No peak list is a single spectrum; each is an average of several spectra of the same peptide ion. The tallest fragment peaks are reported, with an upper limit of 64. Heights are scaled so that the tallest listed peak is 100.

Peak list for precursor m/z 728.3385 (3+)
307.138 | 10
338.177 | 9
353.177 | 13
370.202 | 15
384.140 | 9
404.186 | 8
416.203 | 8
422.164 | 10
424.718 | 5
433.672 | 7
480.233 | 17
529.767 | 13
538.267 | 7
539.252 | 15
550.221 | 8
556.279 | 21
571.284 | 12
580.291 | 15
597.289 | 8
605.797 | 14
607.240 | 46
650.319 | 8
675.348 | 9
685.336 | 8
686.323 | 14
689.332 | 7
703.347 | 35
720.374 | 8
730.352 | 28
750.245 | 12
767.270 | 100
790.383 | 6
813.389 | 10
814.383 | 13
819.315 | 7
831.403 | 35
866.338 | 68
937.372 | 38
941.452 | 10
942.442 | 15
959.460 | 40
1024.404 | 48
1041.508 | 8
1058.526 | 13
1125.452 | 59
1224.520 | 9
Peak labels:
307.138: y2 +C(cam)K
422.164: y3 +D
550.221: y4 +Q
607.240: y5 +G
767.270: y6 +C(cam)
384.140: y6^2
866.338: y7 +V
433.672: y7^2
937.372: y8 +A
1024.404: y9 +S
1125.452: y10 +T
1224.520: y11 +V
370.202: b3 +QLQ
556.279: b4 +W
703.347: b5 +F
831.403: b6 +Q
959.460: b7 +Q
1058.526: b8 +V
750.245: y6-NH3
353.177: b3-NH3
538.267: b4-H2O
539.252: b4-NH3
685.336: b5-H2O
686.323: b5-NH3
813.389: b6-H2O
941.452: b7-H2O
942.442: b7-NH3
1041.508: b8-NH3
675.348: a5
404.186: internal FQQ
416.203: internal QVTS
Top candidate: QLQWFQQVTSAVC(cam)GQDC(cam)K [0.99]
Modifications: carbamidomethylation on C13 and carbamidomethylation on C17 | Monoisotopic mass: 2181.9936 Da | Share of listed intensity explained: 81% | Order taken from the database: Q1-Q3, C17-K18

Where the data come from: The sample analysed here came from Zea mays. Ion dissociation was performed by CID.